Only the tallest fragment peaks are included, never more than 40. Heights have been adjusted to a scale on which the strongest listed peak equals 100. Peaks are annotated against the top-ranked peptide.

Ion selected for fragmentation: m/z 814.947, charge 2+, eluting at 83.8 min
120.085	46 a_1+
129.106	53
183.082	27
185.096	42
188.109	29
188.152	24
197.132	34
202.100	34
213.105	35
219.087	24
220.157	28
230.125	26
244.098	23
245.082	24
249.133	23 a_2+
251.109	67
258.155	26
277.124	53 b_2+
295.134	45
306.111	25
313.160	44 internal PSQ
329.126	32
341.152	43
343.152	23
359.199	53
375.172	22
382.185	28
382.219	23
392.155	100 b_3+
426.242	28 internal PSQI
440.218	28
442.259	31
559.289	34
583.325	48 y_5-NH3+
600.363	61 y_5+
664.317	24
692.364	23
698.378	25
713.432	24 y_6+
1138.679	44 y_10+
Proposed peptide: FEDVPSQIIPQTVR
P(correct): 0.90
Close rivals: none in contention
Molecular formula: C73H117N19O23 | Intensity explained: 33% | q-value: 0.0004 | Measured neutral mass: 1627.879 Da

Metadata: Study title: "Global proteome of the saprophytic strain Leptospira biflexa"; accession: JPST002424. Recorded for this sample: organism: Leptospira biflexa; strain: serovar Patoc strain Patoc 1 (Paris); fraction: gel section 9. Cleaved with trypsin. The mass spectrometer used for acquisition was Q Exactive.